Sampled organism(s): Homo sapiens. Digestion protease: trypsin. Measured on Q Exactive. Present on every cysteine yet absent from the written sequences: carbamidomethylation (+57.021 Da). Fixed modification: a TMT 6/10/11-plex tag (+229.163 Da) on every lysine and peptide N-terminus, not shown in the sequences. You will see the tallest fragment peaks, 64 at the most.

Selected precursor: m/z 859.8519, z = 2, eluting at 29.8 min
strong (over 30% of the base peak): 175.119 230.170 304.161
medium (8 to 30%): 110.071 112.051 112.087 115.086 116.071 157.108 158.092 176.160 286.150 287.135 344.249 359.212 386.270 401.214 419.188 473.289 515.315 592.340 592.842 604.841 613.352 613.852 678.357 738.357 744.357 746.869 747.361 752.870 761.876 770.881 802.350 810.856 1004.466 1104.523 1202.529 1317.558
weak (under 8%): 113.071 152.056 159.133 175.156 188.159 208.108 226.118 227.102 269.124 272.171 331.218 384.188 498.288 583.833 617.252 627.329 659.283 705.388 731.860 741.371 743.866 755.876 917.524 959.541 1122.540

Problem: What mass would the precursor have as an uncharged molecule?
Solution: 1717.689 Da, the result of (m/z minus 1.00728) times 2.

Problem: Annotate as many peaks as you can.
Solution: y1 = 175.119, y2 = 304.161, y3 = 419.188, b1 = 359.212, b2 = 515.315, b6 = 1004.466, y1-H2O = 157.108, y1-NH3 = 158.092, y2-H2O = 286.150, y2-NH3 = 287.135, y5-H3PO4 = 617.252, b2-NH3 = 498.288, b3-NH3 = 627.329, b4-NH3 = 741.371, b8-H3PO4 = 1202.529, b9-H3PO4 = 1317.558, b9-H3PO4++ = 659.283, a1 = 331.218, precursor-H3PO4++ = 810.856, immonium R-NH3 = 112.087, cleaved tag = 230.170

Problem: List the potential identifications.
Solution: ERENMDT[Phospho]DDER 99%

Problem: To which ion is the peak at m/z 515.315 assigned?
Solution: The peak at m/z 515.315 is b2: the first 2 residues (ER), charge 1+.

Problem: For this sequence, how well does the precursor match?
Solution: Since the calculated m/z is 859.8482, the error works out to +4.4 ppm.